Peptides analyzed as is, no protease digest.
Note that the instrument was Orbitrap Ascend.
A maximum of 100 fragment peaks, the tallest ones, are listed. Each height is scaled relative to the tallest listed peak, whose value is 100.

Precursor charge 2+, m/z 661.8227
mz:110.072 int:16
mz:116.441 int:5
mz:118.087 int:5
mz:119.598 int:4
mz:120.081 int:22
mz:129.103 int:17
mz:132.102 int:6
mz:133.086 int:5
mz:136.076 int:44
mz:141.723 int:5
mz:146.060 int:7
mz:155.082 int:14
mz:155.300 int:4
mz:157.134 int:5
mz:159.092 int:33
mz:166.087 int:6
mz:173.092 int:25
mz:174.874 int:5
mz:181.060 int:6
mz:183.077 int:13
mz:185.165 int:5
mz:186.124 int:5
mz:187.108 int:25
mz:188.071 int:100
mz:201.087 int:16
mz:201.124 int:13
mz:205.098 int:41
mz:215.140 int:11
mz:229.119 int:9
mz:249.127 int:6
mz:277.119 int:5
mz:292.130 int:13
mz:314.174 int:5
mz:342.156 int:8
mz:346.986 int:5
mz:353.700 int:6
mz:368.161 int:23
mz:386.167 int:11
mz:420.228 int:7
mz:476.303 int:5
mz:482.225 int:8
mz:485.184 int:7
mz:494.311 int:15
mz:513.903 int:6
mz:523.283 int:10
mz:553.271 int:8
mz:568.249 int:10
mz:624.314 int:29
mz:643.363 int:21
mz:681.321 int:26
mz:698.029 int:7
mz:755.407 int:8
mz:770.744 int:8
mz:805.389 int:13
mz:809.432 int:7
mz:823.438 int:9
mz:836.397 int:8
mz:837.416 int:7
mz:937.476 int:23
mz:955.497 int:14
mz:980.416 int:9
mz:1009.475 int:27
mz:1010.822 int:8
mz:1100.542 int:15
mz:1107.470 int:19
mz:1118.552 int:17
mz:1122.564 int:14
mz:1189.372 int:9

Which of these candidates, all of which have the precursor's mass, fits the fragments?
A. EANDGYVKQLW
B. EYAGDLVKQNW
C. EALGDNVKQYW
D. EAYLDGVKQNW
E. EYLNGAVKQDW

C, EALGDNVKQYW.

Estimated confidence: 99%
Interpreted peaks: 136.076 [immonium Y] | 159.092 [immonium W] | 173.092 [a_2] | 183.077 [b_2-H2O] | 201.087 [b_2] | 205.098 [y_1] | 292.130 [internal QY] | 314.174 [b_3] | 368.161 [y_2] | 386.167 [internal GDNV] | 420.228 [internal KQY] | 553.271 [y_9-NH3²⁺] | 624.314 [y_4] | 681.321 [b_7-H2O] | 837.416 [y_6] | 937.476 [b_9-H2O] | 955.497 [b_9] | 1009.475 [y_8] | 1100.542 [b_10-H2O] | 1118.552 [b_10] | 1122.564 [y_9]